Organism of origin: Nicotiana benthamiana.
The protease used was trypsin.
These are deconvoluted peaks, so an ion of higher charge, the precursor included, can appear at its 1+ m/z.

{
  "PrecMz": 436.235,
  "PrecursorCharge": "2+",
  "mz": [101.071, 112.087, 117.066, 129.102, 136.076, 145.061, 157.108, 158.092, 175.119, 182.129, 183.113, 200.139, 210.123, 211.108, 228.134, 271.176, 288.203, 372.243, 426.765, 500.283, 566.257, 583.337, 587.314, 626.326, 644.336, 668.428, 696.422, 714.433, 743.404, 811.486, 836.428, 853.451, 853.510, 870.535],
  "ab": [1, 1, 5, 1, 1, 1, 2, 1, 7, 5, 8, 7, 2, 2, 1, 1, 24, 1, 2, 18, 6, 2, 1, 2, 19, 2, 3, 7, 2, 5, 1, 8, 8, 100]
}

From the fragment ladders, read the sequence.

The precursor appears at m/z 436.235 with charge 2+; its neutral mass is 870.455 Da.

Here is the y series, read from the C-terminus and starting from water plus a proton (19.018):
y1 175.119: +156.101 = R
y2 288.203: +113.084 = L/I
y4 500.283: +212.080 = a gap that fits D + P (order open)
y5 587.314: +87.031 = S
y6 644.336: +57.022 = G
y7 743.404: +99.068 = V
From the final y ion to the whole peptide (MH+): 128.06 = Q

Sequence with mass gaps: QVGS[212.080]LR. Read L as L or I.

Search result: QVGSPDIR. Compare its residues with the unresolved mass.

212.080 = PD (calculated 212.080)
Calculated mass 870.456 Da; observed 870.455 Da.

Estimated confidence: 99%
Interpreted peaks: 101.071 (a_1); 112.087 (Imm-R-NH3); 157.108 (y_1-H2O); 158.092 (y_1-NH3); 175.119 (y_1); 200.139 (a_2); 210.123 (b_2-H2O); 211.108 (b_2-NH3); 228.134 (b_2); 271.176 (y_2-NH3); 288.203 (y_2); 500.283 (y_4); 566.257 (b_6-H2O); 587.314 (y_5); 626.326 (y_6-H2O); 644.336 (y_6); 743.404 (y_7)